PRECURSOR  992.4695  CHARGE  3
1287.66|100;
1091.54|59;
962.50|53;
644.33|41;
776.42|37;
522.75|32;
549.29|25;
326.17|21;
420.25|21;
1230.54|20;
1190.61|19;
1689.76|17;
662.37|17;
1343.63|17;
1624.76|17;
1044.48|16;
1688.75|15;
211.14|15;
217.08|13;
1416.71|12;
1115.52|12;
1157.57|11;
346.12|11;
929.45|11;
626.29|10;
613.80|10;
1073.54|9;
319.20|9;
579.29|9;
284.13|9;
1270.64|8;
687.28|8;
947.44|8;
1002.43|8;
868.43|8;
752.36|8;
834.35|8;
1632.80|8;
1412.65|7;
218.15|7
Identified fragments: internal PL at 211.14, internal SE at 217.08, y2 at 218.15, b3 at 284.13, y3 at 319.20, internal EPV at 326.17, internal SEE at 346.12, y4 at 420.25, y5 at 549.29, internal PVEWN at 626.29, y11^2+ at 644.33, y6 at 662.37, y7 at 776.42, y8 at 962.50, y9 at 1091.54, b10 at 1115.52, y10 at 1190.61, b11 at 1230.54, y11-17 at 1270.64, y11 at 1287.66, b12 at 1343.63, b13-18 at 1412.65, y12 at 1416.71, b15-64 at 1624.76, b15 at 1688.75, b15 isotope at 1689.76
Best match: GEPLFSSHM[+15.9949]IDLSEEPVEWNIETTAK (very strong)
Share of listed intensity explained: 80% | Source protein: Fructose-bisphosphate aldolase (FUG_LOCUS55383, A0A2H3FZY5) | Protein positions: 135-160 | Observed mass: 2974.387 Da

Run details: The sample comes from Fusarium graminearum. Sample conditions: extract: stress granule-enriched fraction. The proteins were cleaved with trypsin. These spectra were measured on Q Exactive.